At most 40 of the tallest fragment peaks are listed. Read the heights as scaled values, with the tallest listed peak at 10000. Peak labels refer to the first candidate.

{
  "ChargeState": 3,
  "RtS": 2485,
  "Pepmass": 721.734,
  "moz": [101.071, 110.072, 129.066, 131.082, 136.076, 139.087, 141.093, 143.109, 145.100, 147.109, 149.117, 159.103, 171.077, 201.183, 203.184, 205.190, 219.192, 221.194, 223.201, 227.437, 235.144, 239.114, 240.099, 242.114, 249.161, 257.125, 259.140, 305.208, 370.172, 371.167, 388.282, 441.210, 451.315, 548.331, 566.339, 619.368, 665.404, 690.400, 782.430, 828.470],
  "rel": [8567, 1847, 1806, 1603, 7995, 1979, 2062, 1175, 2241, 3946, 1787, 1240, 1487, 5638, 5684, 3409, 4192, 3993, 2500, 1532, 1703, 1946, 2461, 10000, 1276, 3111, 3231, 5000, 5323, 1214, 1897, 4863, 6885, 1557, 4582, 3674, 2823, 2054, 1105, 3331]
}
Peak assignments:
- 451.315: y1
- 566.339: y2
- 665.404: y3
- 828.470: y4
- 242.114: b2
- 370.172: b3
- 441.210: b4
- 548.331: y2-H2O
- 619.368: internal ADK[iTRAQ8plex]
- 690.400: internal AADK[iTRAQ8plex]
- 782.430: internal ADK[iTRAQ8plex]Y
- 101.071: imm(Q)
- 136.076: imm(Y)
- 305.208: cleaved tag
Putative peptide: [Acetyl]-AQQAADK[iTRAQ8plex]YLYVDK[iTRAQ8plex] [99%]
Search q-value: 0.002
Residues the ladder does not order: A1-Q2, A5-L9

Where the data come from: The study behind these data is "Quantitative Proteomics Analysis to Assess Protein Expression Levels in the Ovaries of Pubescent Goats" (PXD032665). This sample is of Capra hircus origin. Sample details: strain: Anhui white goat; material: ovary; itraq mix: prepubertal and pubertal ovaries. Cleavage enzyme: trypsin. Analysis was carried out on Q Exactive HF.